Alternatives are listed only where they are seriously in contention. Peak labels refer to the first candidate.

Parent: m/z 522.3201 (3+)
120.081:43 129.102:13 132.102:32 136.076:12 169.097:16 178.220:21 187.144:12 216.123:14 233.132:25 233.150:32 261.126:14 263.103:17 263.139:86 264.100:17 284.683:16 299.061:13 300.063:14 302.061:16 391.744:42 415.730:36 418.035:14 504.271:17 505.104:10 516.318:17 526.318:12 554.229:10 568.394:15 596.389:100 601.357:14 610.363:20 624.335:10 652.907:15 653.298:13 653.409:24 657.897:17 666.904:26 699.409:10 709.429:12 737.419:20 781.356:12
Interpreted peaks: y1 at 132.102 | y2 at 233.150 | prec-H2O+++ at 516.318 | b10++ at 526.318 | a6 at 568.394 | b6 at 596.389 | b12-H2O++ at 601.357 | b12++ at 610.363 | int(PKETPA) at 624.335 | b13-H2O++ at 657.897 | b13++ at 666.904
Peptide candidates:
1) GLRVGIPKETPALTI	very likely
Cleavages seen: 5 of 14; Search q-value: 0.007; Order not shown by the fragments: G1-I6, P7-T10, P11-A12

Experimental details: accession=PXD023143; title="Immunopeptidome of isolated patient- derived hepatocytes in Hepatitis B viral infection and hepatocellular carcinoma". The sample was sourced from Homo sapiens. Sample details: extract: HLA-I bound peptides (immunoprecipitation). These are peptides measured without any protease digest. Instrument: Orbitrap Fusion Lumos; fragmentation: HCD.